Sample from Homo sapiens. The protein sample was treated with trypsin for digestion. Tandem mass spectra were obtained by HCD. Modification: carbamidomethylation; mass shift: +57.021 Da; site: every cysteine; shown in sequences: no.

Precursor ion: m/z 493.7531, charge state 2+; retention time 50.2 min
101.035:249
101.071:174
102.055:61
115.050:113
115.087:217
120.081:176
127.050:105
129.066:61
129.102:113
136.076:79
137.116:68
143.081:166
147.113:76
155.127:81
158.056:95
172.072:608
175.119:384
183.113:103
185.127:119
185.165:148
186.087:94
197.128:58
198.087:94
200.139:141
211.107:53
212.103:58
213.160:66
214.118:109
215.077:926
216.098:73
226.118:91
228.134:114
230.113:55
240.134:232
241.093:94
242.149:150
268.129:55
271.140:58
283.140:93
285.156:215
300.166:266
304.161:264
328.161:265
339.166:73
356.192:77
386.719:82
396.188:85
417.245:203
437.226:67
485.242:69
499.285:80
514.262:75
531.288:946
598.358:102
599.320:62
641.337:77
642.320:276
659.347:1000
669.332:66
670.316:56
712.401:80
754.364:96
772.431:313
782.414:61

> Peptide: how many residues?
It has 8 residues.

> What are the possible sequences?
1) [Carbamyl]-GNLQNLER [confident, 99%]

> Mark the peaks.
- 101.035: b1
- 101.071: Q immonium
- 102.055: E immonium
- 175.119: y1
- 200.139: internal-NL-CO
- 215.077: b2
- 228.134: internal-NL
- 242.149: internal-LQ
- 300.166: a3
- 304.161: y2
- 328.161: b3
- 356.192: internal-NLQ
- 386.719: y6^2+
- 417.245: y3
- 485.242: p-NH3^2+
- 514.262: y4-NH3
- 531.288: y4
- 641.337: y5-H2O
- 642.320: y5-NH3
- 659.347: y5
- 772.431: y6